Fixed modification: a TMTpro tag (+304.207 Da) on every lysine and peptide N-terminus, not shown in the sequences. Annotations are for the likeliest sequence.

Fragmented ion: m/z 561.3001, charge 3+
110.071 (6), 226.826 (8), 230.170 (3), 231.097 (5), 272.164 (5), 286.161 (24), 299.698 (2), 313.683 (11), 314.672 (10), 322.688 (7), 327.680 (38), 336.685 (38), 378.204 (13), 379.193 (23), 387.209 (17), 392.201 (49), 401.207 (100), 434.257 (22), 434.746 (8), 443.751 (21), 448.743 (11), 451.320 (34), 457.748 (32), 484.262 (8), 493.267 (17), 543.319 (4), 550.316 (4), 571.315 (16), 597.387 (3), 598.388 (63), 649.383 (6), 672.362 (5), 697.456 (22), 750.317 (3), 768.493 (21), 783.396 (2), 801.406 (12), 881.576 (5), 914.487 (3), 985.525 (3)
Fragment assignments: b4 = 649.383, b3 = 550.316, y6 = 750.317
Sequences that fit:
1) GSTVVAITNDMNR (90%)
Mods: only the fixed ones
Chemical formula: C63[13C]7H121N19[15N]2O24S
Calculated monoisotopic mass: 1680.8790 Da
Cleavages seen: 3 of 12
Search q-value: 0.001
From protein: ABC transporter, ATP-binding protein (Bd3807, Q6MGW2)
Precursor neutral mass: 1680.878 Da
Order taken from the database: G1-T3, V5-I7, T8-R13
Likely co-fragmented peptide: EHTEIAVFK (3+), giving y1 = 451.320, b2 = 571.315, y2 = 598.388, b3 = 672.362, y3 = 697.456, y4 = 768.493, b4 = 801.406, y5 = 881.576, b5 = 914.487, b6 = 985.525

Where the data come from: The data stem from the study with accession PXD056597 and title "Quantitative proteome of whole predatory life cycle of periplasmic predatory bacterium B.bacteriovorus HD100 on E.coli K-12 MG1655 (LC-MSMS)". The biological material was derived from Bdellovibrio bacteriovorus HD100. Experimental condition: strain: HD100 and K-12 MG1655; material: cell pellet; genotype: wild type; medium: Ca/HEPES buffer. enzyme=trypsin. The instrument was Orbitrap Fusion Lumos.